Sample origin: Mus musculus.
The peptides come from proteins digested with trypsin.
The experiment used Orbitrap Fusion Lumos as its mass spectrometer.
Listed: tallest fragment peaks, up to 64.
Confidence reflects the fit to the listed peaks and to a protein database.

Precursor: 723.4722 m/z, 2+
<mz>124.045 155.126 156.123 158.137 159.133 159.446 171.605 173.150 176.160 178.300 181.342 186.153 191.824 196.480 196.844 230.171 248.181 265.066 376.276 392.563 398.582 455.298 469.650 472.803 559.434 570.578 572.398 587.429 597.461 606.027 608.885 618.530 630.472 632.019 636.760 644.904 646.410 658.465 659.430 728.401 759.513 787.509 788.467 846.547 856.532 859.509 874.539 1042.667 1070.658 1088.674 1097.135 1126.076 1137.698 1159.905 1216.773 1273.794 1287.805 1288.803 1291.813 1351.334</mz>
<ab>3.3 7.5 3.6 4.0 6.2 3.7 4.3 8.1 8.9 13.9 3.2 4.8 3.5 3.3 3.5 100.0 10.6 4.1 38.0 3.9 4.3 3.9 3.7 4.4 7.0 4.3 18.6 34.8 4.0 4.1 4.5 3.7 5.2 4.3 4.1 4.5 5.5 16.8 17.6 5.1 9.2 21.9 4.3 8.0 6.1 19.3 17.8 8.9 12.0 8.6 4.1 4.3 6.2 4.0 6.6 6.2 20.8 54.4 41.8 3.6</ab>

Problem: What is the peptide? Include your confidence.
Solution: [TMT6plex]-K[TMT6plex]AESPVK[TMT6plex]
Posterior probability: 0.99

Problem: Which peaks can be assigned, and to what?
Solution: 230.171 = cleaved tag | 376.276 = y1 | 559.434 = a1 | 572.398 = y3 | 587.429 = b1 | 630.472 = a2 | 658.465 = b2 | 659.430 = y4 | 759.513 = a3 | 787.509 = b3 | 788.467 = y5 | 846.547 = a4 | 856.532 = b4-H2O | 859.509 = y6 | 874.539 = b4 | 1042.667 = a6 | 1070.658 = b6

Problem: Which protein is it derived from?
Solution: Neurofilament medium polypeptide (Nefm, P08553), residues 666 to 672.